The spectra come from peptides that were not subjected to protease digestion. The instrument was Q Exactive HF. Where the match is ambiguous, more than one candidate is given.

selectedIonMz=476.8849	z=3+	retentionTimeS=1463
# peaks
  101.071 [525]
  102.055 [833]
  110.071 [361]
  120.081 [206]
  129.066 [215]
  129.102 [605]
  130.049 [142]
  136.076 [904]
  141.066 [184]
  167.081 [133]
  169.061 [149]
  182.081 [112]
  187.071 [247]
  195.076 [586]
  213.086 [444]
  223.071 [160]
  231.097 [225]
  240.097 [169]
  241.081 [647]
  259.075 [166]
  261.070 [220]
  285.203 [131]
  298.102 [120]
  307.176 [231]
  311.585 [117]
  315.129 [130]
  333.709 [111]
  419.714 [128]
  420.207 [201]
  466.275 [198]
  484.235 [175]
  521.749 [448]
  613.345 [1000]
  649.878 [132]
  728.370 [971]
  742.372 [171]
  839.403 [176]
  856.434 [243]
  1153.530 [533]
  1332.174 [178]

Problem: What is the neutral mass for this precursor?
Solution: 1427.633 Da, found by subtracting 1.00728 from the m/z and multiplying the difference by 3.

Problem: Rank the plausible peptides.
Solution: EEQGEQDFRKY 99%

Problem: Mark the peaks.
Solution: 101.07: imm Q, 102.06: a1, 120.08: imm F, 136.08: imm Y, 169.06: internal GE-H2O, 182.08: y1, 187.07: internal GE, 231.10: a2, 241.08: b2-H2O, 285.20: internal RK, 307.18: y4++, 315.13: internal EQG, 419.71: y6-H2O++, 420.21: y6-NH3++, 466.28: y3, 484.24: y7-H2O++, 521.75: y8++, 613.35: y4, 728.37: y5, 839.40: y6-NH3, 856.43: y6, 1153.53: y9-NH3

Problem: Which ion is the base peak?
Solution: Assignment for m/z 613.345: y4, i.e. the last 4 residues (FRKY), charge 1+.

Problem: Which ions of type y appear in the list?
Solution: y1, y3, y4, y5, y6 and y8.

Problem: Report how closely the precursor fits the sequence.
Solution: The calculated value is m/z 476.8845, and the resulting error is +0.8 ppm.